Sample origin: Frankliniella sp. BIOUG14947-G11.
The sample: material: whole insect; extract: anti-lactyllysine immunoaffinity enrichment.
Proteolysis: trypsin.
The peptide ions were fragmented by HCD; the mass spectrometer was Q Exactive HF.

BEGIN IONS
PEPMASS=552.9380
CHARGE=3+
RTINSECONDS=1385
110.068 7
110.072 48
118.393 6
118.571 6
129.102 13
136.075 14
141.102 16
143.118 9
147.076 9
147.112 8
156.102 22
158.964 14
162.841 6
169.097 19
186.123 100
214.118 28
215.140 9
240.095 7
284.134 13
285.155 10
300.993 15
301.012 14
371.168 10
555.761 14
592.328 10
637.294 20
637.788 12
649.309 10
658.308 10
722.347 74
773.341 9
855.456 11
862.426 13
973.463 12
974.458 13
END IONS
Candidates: {"NVAVYHK(lac)DSTVSHQ": "90%"}
Molecular formula: C71H109N21O25
Theoretical neutral mass: 1655.7903 Da
Backbone bonds with an ion: 10 of 13
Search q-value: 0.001
Ions assigned: 186.12: a2, 722.35: y12++, 110.07: H immonium, 214.12: b2, 637.29: y10++, 555.76: y9++, 136.08: Y immonium, 974.46: y8 13C, 284.13: y2, 973.46: y8, 285.16: b3, 658.31: y6, 371.17: y3, 773.34: y7, 147.08: y1